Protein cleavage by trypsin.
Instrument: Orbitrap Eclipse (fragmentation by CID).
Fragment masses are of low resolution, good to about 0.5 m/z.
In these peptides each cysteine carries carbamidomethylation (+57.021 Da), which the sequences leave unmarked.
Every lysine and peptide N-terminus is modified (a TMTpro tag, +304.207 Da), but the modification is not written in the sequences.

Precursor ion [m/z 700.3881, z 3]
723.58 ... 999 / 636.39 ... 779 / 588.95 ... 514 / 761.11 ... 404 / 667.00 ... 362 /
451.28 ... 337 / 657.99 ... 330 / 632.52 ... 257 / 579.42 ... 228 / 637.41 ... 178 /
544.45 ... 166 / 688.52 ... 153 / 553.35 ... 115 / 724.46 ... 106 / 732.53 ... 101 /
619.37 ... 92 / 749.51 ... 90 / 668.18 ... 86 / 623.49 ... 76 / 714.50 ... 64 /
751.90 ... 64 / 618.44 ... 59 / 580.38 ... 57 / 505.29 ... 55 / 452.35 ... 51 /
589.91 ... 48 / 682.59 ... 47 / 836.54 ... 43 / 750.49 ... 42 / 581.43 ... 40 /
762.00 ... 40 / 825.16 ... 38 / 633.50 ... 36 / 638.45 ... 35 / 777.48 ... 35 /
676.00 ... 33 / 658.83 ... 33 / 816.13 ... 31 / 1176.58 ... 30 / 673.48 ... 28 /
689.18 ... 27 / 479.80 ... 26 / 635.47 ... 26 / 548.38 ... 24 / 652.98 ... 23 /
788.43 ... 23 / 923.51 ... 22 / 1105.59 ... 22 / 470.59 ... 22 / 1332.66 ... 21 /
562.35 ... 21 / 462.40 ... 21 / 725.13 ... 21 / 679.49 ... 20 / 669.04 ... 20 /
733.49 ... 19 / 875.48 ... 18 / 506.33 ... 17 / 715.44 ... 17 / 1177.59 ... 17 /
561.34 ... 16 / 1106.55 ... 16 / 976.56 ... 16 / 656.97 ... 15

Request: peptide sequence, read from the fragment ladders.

The precursor ion at m/z 700.3881 carries charge 3+, so its neutral mass is 2098.142 Da.

The y series goes from the C-terminus, and its starting value is water plus a proton (19.018):
y1 451.28: +432.26 = K(+304.21)
y2 579.42: +128.14 = Q
y3 636.39: +56.97 = G
y4 749.51: +113.12 = L/I
y5 836.54: +87.03 = S
y6 923.51: +86.97 = S
Beyond the last y ion, up to the whole peptide (MH+): 1175.64 = unidentified residues

Beginning at a proton (1.007), read the b ions from the N-terminus:
b2 505.29: +504.28 = a gap, perhaps A + E, or L/I + S, or T + V, after taking off the terminal +304.21
b 788.43: +283.14 = a gap, perhaps P + W
b 875.48: +87.05 = S
b 976.56: +101.08 = T
b 1105.59: +129.03 = E
b 1176.58: +70.99 = A

Result: [504.28 Da][283.14 Da]STEASSLGQK, incomplete where a mass is shown. L = Leu or Ile.

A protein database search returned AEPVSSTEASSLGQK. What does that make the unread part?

The gap of 504.28 is [TMTpro]-AE, calculated 504.287.
The gap of 283.14 is PVS, calculated 283.153.
The peptide's calculated mass is 2098.140 Da.

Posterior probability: 99%
Assignments: [(451.28, "y(1) +K"), (579.42, "y(2) +Q"), (636.39, "y(3) +G"), (749.51, "y(4) +L"), (836.54, "y(5) +S"), (923.51, "y(6) +S"), (462.40, "y(6)++"), (505.29, "b(2) +AE"), (788.43, "b(5) +PVS"), (875.48, "b(6) +S"), (976.56, "b(7) +T"), (1105.59, "b(8) +E"), (1176.58, "b(9) +A"), (588.95, "b(9)++"), (632.52, "b(10)++ +S"), (676.00, "b(11)++ +S"), (732.53, "b(12)++ +L"), (761.11, "b(13)++ +G"), (618.44, "y(3)-H2O"), (619.37, "y(3)-NH3"), (479.80, "b(7)-H2O++"), (544.45, "b(8)-H2O++"), (1332.66, "b(11)-H2O"), (667.00, "b(11)-H2O++"), (723.58, "b(12)-H2O++"), (751.90, "b(13)-H2O++"), (553.35, "b(8)++ or y(8)-H2O++"), (452.35, "y(1) iso1"), (506.33, "b(2) iso1"), (580.38, "y(2) iso1"), (637.41, "y(3) iso1"), (750.49, "y(4) iso1"), (1106.55, "b(8) iso1"), (1177.59, "b(9) iso1")]